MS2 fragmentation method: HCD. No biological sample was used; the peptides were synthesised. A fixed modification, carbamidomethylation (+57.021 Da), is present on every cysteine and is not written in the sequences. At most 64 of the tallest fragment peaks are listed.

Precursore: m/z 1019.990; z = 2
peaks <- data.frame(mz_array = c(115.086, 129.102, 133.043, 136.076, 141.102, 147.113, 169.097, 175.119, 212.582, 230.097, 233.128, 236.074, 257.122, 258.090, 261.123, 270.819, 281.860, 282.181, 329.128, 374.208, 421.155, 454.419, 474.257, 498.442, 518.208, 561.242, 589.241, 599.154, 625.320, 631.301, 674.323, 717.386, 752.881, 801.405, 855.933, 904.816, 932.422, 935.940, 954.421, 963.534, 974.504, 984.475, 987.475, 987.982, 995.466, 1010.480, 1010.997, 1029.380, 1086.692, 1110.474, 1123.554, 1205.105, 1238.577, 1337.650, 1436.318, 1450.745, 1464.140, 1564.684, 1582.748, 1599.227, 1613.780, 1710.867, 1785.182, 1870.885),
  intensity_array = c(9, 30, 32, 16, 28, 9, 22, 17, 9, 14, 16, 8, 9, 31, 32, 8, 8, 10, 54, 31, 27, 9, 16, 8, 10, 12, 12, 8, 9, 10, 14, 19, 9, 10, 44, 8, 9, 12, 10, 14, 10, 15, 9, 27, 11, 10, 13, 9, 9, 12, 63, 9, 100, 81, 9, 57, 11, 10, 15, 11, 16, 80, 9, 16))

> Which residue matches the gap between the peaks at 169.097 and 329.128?
Here the gap is 160.031, a match for cysteine (C) with carbamidomethylation with its residue mass of 160.031.

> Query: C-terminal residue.
K, that is, lysine.

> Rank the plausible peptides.
APCPYLVDCFVSRPTEK
Probability: 99%
Not ruled out: none in contention

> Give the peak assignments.
  147.113 y1
  474.257 y4
  717.386 y6
  963.534 y8
  1123.554 y9
  1238.577 y10
  1337.650 y11
  1450.745 y12
  1613.780 y13
  1710.867 y14
  855.933 y14++
  1870.885 y15
  935.940 y15++
  984.475 y16++
  169.097 b2
  329.128 b3
  589.241 b5
  801.405 b7
  129.102 y1-H2O
  141.102 a2
  1010.997 parent-H2O++
  230.097 internal PC-CO
  233.128 internal PY-CO
  258.090 internal PC
  261.123 internal PY
  374.208 internal PYL
  421.155 internal CPY
  518.208 internal PCPY
  133.043 C(cam) immonium
  136.076 Y immonium

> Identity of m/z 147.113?
Ion: y1. m/z: 147.113. Corresponds to the last residue (K), charge 1+.

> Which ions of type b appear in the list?
b2, b3, b5 and b7.

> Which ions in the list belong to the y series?
y1, y4, y6, y8, y9, y10, y11, y12, y13, y14, y15 and y16.